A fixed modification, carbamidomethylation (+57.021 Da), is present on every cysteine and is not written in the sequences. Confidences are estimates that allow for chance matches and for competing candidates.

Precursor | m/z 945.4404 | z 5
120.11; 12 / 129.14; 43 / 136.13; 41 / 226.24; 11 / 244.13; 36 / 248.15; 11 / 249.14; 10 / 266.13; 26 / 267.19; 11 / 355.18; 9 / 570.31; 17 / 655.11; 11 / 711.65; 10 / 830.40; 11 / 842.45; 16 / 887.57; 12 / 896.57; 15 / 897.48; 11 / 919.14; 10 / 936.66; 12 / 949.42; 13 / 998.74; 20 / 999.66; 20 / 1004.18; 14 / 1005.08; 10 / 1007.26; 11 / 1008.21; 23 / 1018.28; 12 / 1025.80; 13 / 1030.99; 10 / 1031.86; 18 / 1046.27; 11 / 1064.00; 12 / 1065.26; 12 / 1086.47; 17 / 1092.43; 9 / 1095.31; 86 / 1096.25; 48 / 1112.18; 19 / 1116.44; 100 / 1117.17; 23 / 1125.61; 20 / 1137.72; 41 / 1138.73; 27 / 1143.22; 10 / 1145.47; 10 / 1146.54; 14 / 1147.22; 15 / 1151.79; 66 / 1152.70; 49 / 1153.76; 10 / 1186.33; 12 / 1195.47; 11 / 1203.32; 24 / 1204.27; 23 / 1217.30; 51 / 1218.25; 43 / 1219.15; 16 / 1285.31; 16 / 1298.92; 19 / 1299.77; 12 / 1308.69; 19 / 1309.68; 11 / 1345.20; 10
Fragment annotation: y2 +PK at 244.13, y7 at 830.40, y11 at 1308.69, y14^2+ +FDL at 842.45, y18^2+ at 1064.00, y19^2+ +Y at 1145.47, b8 at 949.42, b16^2+ at 936.66, b17^2+ +Y at 1018.28, b19^2+ +PG at 1095.31, b20^2+ +I at 1151.79, b21^2+ +M at 1217.30, b22^2+ +Y at 1298.92, y1-18 at 129.14, y2-18 at 226.24, y3-18 at 355.18, imm. F at 120.11, imm. Y at 136.13, y11 iso1 at 1309.68
Best match: TNTFRPTMPEEVTRPNYPGIMYLQSDFDLGCTCDDKVEPK isolated at M+1 (probable, 90%)
Modifications: only the fixed ones | Intensity explained: 36% | Cleavages seen: 11 of 39 | Protein match: Autotaxin (ENPP2, Q13822) | Protein's organism: Homo sapiens | Precursor neutral mass: 4722.166 Da (M+1 peak) | Order not shown by the fragments: T1-M8, P9-N16, P18-G19, L23-D26, F27-L29, G30-C33, D34-E38, P39-K40

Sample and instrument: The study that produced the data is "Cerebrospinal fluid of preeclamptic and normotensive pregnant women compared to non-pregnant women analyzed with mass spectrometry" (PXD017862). In terms of species, the sample is from Homo sapiens. Enzymatic digestion was performed using trypsin. Peptides were fragmented with HCD and the spectra were recorded on Orbitrap Fusion Lumos. Low-resolution MS/MS; allow 0.5 m/z on fragment masses.